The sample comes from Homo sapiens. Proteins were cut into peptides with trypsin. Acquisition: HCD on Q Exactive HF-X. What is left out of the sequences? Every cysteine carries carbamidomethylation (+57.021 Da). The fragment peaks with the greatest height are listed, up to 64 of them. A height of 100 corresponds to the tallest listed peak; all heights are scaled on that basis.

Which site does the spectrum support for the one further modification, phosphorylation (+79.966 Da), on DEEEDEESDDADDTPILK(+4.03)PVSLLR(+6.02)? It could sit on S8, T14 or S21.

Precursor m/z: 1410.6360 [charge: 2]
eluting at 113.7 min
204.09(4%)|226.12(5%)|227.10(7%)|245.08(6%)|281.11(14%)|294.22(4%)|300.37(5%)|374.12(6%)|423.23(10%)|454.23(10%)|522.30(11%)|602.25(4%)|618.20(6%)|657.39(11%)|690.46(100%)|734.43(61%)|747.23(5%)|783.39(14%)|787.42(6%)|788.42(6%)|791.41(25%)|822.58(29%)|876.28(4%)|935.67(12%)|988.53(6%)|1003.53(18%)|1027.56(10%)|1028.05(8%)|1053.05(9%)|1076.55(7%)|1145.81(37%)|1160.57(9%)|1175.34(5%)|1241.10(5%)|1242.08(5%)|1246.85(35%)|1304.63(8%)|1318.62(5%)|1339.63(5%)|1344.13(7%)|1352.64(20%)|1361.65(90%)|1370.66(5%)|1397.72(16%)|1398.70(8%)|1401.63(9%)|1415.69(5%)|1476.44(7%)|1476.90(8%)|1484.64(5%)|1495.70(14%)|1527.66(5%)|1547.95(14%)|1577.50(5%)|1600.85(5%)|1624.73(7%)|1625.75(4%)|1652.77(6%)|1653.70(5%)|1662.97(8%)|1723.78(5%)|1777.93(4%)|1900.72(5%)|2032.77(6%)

The observation of y11 at 1246.85, y14 at 1547.95 and y15 at 1662.97 is consistent with S8 and inconsistent with T14. Evidence: y6 at 690.46, y10 at 1145.81 and y11 at 1246.85. Fits S8. Does not fit S21. The site is S8, and the peptide is written DEEEDEES(+79.97)DDADDTPILK(+4.03)PVSLLR(+6.02).

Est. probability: 0.99
Labelled peaks: 690.46 [y6] | 1361.65 [precursor-H3PO4^2+] | 1145.81 [y10] | 1246.85 [y11] | 822.58 [y7] | 1547.95 [y14] | 935.67 [y8] | 1053.05 [y19-H3PO4^2+] | 1401.63 [precursor-H2O^2+] | 1662.97 [y15] | 1476.90 [y13] | 1344.13 [y23-H2O^2+] | 1476.44 [b13-H3PO4] | 988.53 [y18-H3PO4^2+] | 374.12 [b3] | 245.08 [b2] | 618.20 [b5] | 1175.34 [b10-H3PO4] | 1577.50 [b14-H3PO4] | 1900.72 [b17-H3PO4] | 747.23 [b6] | 876.28 [b7] | 294.22 [y2]